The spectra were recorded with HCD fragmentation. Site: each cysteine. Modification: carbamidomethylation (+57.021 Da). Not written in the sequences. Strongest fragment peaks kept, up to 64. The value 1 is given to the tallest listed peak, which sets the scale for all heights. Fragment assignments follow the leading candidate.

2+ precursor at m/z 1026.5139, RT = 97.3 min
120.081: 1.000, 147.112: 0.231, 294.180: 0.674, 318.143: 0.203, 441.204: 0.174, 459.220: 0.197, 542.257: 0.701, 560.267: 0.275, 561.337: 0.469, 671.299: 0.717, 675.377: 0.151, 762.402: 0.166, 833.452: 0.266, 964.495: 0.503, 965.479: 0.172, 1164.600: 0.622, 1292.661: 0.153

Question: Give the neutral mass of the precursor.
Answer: First m/z − 1.00728, then × 2: 2051.013 Da.

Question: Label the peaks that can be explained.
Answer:
  120.081 imm(F)
  147.112 y1
  294.180 y2
  459.220 b4
  542.257 b5-H2O
  560.267 b5
  561.337 y5
  671.299 b6-H2O
  675.377 y6
  762.402 y7
  833.452 y8
  964.495 y9
  1164.600 y11
  1292.661 y12

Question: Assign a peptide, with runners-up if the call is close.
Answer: {"(pyro)-QLSFTEAQSLMASNPAVFK": "99%"}

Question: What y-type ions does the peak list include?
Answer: y1, y2, y5, y6, y7, y8, y9, y11 and y12.